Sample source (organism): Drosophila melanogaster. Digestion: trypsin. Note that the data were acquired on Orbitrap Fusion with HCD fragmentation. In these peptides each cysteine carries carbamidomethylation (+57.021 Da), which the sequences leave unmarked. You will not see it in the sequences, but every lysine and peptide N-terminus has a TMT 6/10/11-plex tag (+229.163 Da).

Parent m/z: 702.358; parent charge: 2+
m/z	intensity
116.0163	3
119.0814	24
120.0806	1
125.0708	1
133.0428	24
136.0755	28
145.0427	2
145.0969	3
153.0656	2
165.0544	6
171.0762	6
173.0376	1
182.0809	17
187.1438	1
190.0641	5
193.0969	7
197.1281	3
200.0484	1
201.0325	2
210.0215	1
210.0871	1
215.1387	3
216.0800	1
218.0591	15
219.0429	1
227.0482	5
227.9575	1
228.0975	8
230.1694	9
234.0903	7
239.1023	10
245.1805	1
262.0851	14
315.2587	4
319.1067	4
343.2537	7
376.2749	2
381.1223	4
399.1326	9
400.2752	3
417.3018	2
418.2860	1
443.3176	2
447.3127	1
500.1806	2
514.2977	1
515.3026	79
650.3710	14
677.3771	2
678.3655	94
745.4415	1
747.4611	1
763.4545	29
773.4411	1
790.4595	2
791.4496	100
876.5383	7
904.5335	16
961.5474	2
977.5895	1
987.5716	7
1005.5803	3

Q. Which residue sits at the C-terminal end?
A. Tyrosine, symbol Y.

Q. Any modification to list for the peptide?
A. No, there is none to report.

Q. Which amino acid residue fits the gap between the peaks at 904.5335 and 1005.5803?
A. The match is threonine (T): gap 101.0468, residue mass 101.0477.

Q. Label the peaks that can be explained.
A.
y1	182.0809
y2	239.1023
y3	399.1326
y4	500.1806
b1	343.2537
b2	400.2752
b3	515.3026
b4	678.3655
b5	791.4496
b6	904.5335
b7	1005.5803
y3-H2O	381.1223
b5-H2O	773.4411
b7-H2O	987.5716
a1	315.2587
a4	650.3710
a5	763.4545
a6	876.5383
a7	977.5895
internal IT-CO	187.1438
internal CG-CO	190.0641
internal IT-H2O	197.1281
internal IT	215.1387
internal CG	218.0591
internal TC-CO	234.0903
internal TC	262.0851
internal TCG	319.1067
immonium C(cam)	133.0428
immonium Y	136.0755
cleaved tag	230.1694

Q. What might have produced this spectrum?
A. LGDYLITCGY - near certain

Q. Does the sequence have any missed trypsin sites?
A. None present.

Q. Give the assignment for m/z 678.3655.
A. Ion: b4. m/z: 678.3655. Corresponds to the first 4 residues (LGDY), charge 1+.

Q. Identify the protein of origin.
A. Profilin (chic, P25843), residues 117 to 126.

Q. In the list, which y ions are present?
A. y1, y2, y3 and y4.